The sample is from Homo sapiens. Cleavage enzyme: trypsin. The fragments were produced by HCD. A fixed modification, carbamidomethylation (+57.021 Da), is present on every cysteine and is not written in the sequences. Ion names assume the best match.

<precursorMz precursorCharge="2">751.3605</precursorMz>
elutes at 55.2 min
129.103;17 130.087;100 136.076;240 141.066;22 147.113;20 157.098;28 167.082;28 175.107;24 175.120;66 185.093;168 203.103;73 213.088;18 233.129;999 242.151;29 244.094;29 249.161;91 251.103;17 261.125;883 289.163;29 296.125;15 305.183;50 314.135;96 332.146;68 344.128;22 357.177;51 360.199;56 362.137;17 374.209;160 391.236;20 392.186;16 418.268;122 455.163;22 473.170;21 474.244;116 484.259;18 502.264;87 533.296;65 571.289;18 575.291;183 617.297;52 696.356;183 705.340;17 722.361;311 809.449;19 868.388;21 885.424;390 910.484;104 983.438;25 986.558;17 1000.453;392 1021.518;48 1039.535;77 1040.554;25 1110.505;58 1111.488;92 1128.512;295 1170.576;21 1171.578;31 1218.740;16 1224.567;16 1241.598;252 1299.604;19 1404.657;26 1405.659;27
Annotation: {"imm. Y": 136.076, "y1": 175.120, "a2": 233.129, "internal-LQ": 242.151, "internal-QD": 244.094, "b2": 261.125, "y2": 289.163, "internal-LQD": 357.177, "y3": 360.199, "b3": 374.209, "y4": 474.244, "b4-H2O": 484.259, "b4": 502.264, "y5": 575.291, "b5": 617.297, "y6-NH3": 705.340, "y6": 722.361, "y7": 885.424, "y8": 1000.453, "y9-H2O": 1110.505, "y9-NH3": 1111.488, "y9": 1128.512, "y10-NH3": 1224.567, "y10": 1241.598, "y11": 1404.657, "y11 isotope": 1405.659}
Proposed peptide: PYLQDYFTNANR (near certain, 99%)
Modified residues: none
Calculated mass: 1500.6997 Da
Bond coverage: 11 of 11
Protein: DBH-like monooxygenase protein 1 (MOXD1, Q6UVY6)
Residues: 85-96
Observed mass: 1500.706 Da